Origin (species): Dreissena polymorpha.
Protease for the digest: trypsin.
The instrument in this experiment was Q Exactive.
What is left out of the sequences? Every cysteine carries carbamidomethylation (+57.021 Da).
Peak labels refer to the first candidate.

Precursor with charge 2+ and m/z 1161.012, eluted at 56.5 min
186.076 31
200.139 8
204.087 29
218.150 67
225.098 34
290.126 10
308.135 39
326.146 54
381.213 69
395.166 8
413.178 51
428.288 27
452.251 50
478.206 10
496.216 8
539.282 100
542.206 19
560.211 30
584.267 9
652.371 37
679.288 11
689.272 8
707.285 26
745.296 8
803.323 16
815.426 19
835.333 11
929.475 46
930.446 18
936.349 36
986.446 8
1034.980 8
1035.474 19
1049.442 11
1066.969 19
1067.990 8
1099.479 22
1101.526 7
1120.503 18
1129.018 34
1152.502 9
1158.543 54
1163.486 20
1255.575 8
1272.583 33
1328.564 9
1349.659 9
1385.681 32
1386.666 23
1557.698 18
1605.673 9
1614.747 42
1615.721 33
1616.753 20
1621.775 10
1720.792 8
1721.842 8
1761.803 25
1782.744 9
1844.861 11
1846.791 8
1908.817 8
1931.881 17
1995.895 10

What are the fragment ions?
[(218.150, "y2"), (381.213, "y3"), (452.251, "y4"), (539.282, "y5"), (652.371, "y6"), (815.426, "y7"), (929.475, "y8"), (1101.526, "y10"), (1158.543, "y11"), (1272.583, "y12"), (1385.681, "y13"), (1557.698, "y15"), (1614.747, "y16"), (1761.803, "y17"), (1908.817, "y18"), (1995.895, "y19"), (1066.969, "y20^2+"), (326.146, "b3"), (413.178, "b4"), (560.211, "b5"), (707.285, "b6"), (936.349, "b9"), (1049.442, "b10"), (1163.486, "b11"), (835.333, "b16^2+"), (1782.744, "b17"), (200.139, "y2-H2O"), (1255.575, "y12-NH3"), (1931.881, "y19-CH4SO"), (308.135, "b3-H2O"), (395.166, "b4-H2O"), (496.216, "b5-CH4SO"), (542.206, "b5-H2O"), (689.272, "b6-H2O"), (803.323, "b8-H2O"), (1099.479, "b11-CH4SO"), (745.296, "b15-NH3^2+"), (679.288, "a6"), (1129.018, "precursor-CH4SO^2+"), (1152.502, "precursor-NH3^2+"), (225.098, "int(SH)")]

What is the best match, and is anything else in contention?
TSHSM(ox)FGGDLNGGDNYLSAYAK (confidence 99%)